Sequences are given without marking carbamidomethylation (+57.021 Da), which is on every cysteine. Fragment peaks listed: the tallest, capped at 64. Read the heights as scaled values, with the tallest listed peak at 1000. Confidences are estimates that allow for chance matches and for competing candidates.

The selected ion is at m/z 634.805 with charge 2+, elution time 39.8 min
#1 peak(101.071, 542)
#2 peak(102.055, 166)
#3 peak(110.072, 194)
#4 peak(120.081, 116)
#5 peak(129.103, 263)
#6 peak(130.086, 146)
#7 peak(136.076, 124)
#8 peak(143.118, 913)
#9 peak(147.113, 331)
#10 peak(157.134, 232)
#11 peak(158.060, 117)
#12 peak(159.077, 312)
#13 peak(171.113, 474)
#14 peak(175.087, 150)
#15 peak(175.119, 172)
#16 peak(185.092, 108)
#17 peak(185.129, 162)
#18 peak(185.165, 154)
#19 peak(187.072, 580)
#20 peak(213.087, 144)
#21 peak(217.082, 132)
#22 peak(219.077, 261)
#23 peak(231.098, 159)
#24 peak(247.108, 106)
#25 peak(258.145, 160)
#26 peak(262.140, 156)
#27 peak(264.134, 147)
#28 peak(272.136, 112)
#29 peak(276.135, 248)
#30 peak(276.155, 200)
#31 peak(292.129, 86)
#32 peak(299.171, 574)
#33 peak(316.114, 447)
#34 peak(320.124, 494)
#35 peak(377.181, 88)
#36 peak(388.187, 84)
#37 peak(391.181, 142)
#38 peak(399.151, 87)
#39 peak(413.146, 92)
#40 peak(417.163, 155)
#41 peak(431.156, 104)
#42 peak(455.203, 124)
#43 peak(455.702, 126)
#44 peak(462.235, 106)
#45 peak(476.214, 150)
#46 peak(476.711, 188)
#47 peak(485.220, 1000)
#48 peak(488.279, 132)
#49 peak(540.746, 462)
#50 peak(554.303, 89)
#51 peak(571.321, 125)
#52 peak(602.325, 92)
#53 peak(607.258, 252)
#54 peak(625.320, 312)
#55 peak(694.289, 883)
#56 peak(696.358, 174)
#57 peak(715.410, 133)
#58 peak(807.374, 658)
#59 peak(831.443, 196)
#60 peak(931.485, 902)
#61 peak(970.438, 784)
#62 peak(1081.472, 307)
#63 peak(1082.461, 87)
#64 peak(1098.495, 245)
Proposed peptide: AVQYLSSQ(+0.98)DEK [0.99]
Molecular formula: C54H85N13O22; Explained intensity: 48%; Cleavages seen: 8 of 10; Taxon: Homo sapiens; Observed mass: 1267.595 Da; Order not fixed by the main ion series: A1-V2, S7-Q8
Interpreted peaks: 101.071 = immonium Q | 102.055 = immonium E | 129.103 = y1-H2O+ | 130.086 = y1-NH3+ | 136.076 = immonium Y | 143.118 = a2+ | 147.113 = y1+ | 171.113 = b2+ | 217.082 = SQ(+0.98) internal | 258.145 = y2-H2O+ | 264.134 = QY-CO internal | 276.155 = y2+ | 292.129 = QY internal | 299.171 = b3+ | 391.181 = y3+ | 462.235 = b4+ | 540.746 = y9-H2O++ | 607.258 = y5+ | 694.289 = y6+ | 807.374 = y7+ | 970.438 = y8+ | 1081.472 = y9-NH3+ | 1098.495 = y9+

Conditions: Sample: Homo sapiens. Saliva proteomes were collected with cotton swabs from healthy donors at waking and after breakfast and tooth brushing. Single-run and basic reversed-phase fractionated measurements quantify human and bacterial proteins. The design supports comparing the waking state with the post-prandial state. Sample details: material: saliva; clinical group: healthy; fraction: 7. Enzymatic digestion was performed using trypsin. Peptide fragmentation: HCD.